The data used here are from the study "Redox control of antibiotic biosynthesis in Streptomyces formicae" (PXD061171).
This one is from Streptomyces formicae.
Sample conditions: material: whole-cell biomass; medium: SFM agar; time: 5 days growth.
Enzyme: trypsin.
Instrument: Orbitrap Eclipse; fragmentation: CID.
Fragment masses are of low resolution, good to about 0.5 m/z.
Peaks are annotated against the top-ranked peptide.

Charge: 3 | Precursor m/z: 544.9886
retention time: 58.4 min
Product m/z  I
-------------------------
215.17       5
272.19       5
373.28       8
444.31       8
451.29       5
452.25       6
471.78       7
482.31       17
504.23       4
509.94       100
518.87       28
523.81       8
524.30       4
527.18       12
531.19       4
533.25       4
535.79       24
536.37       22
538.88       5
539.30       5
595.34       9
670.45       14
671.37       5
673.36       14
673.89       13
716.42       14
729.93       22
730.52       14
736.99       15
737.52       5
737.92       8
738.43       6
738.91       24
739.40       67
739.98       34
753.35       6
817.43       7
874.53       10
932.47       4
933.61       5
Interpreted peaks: 444.31 -> y4, 670.45 -> y6, 452.25 -> b1, 482.31 -> b6++, 595.34 -> b8++, 673.36 -> b10++, 729.93 -> b11++, 539.30 -> parent-H2O+++, 671.37 -> y6 13C
Top hit: (tmtpro)-FVQAGRPEGVIR
Probability: 99%
Modified residues: a TMTpro tag on the N-terminus
Molecular formula: C67[13C]7H122N20[15N]2O19
Theoretical neutral mass: 1631.9432 Da
Precursor mass error: +0.5 ppm
Backbone bonds with an ion: 5 of 11
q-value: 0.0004
Source protein: Uncharacterized protein (KY5_1170c, A0A291Q3U5)
Stretches of unproven order: V2-R6, P7-E8, G9-V10